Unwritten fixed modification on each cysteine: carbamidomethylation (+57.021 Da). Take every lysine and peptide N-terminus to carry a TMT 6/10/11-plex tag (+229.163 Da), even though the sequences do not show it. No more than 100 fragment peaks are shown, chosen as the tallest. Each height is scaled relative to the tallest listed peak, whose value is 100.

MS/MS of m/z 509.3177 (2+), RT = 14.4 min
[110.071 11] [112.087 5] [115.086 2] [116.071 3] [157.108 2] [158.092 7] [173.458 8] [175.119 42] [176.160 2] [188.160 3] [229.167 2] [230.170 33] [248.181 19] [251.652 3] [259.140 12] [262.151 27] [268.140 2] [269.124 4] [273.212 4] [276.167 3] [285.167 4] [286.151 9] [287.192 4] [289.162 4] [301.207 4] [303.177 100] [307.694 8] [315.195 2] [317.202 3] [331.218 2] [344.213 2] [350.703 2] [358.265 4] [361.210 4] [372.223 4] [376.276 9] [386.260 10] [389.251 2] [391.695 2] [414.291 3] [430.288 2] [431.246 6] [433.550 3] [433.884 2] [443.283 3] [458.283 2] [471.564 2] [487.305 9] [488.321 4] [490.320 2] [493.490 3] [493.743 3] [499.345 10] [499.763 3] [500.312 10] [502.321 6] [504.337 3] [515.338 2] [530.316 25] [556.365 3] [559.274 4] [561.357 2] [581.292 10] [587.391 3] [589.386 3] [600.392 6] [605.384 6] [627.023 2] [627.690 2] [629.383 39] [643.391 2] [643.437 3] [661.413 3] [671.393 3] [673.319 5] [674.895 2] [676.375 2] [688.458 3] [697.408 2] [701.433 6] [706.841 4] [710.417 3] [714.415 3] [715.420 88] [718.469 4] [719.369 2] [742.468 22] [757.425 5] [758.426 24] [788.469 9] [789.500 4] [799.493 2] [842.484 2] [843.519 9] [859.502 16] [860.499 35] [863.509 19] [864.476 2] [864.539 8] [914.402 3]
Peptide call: SNVVITR
Confidence: 0.99
Mods: only the fixed ones | Calculated monoisotopic mass: 1016.6181 Da | Precursor mass error: +2.7 ppm | Bonds covered: 6 of 6 | Protein match: Kinectin (KTN1, Q86UP2) | Neutral mass: 1016.621 Da
Annotation: 175.119: y1, 276.167: y2, 389.251: y3, 488.321: y4, 587.391: y5, 701.433: y6, 317.202: b1, 431.246: b2, 530.316: b3, 629.383: b4, 742.468: b5, 843.519: b6, 157.108: y1-18, 158.092: y1-17, 259.140: y2-17, 372.223: y3-17, 502.321: a3, 500.312: prec-18(2+), 112.087: imm(R-17), 230.170: whole tag

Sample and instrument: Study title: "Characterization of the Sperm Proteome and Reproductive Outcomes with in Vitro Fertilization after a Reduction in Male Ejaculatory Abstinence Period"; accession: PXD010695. Organism(s): Homo sapiens. Sample details: material: sperm from semen; clinical group: normal. Proteins were proteolysed with trypsin. Fragmentation: HCD; instrument: Orbitrap Fusion.